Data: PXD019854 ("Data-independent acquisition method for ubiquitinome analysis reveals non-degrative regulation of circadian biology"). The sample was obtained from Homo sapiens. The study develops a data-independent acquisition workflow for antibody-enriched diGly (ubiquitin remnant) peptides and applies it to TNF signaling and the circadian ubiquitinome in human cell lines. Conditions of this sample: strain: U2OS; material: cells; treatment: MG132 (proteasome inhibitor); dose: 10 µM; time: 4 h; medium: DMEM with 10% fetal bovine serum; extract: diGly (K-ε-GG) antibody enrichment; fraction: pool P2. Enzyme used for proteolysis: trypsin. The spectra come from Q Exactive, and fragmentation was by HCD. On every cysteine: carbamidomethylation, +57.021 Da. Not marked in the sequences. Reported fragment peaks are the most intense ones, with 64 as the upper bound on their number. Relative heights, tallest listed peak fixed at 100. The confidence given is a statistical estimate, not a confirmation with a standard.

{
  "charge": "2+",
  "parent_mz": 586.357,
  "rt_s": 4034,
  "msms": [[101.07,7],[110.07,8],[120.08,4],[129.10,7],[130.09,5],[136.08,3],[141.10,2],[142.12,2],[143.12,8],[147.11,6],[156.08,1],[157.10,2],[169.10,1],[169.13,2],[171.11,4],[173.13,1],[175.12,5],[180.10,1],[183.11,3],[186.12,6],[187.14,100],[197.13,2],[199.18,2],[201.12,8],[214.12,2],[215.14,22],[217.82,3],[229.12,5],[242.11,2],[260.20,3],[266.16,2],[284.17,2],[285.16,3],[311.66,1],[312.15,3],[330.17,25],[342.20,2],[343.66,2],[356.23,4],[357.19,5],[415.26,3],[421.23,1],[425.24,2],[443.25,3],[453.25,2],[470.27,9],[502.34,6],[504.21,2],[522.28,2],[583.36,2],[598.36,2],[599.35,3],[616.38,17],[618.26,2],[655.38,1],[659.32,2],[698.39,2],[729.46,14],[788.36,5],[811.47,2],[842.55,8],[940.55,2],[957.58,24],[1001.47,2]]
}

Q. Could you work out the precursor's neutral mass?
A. (m/z − 1.00728) × 2 = 1170.699 Da.

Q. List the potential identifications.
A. TLDLINK(gg)LK (confidence 0.99)

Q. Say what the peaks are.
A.
y1-H2O+: 129.10
y1-NH3+: 130.09
y1+: 147.11
a2+: 187.14
b2-H2O+: 197.13
internal LD-CO: 201.12
b2+: 215.14
internal LD: 229.12
y2+: 260.20
b3-H2O+: 312.15
b3+: 330.17
internal LDL: 342.20
internal K(gg)L: 356.23
internal NK(gg): 357.19
a4+: 415.26
b4-H2O+: 425.24
b4+: 443.25
internal INK(gg): 470.27
y3+: 502.34
y4-NH3+: 599.35
y4+: 616.38
y5+: 729.46
y6+: 842.55
y7-NH3+: 940.55
y7+: 957.58

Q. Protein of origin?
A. Protein CIP2A (CIP2A, Q8TCG1), residues 482 to 490.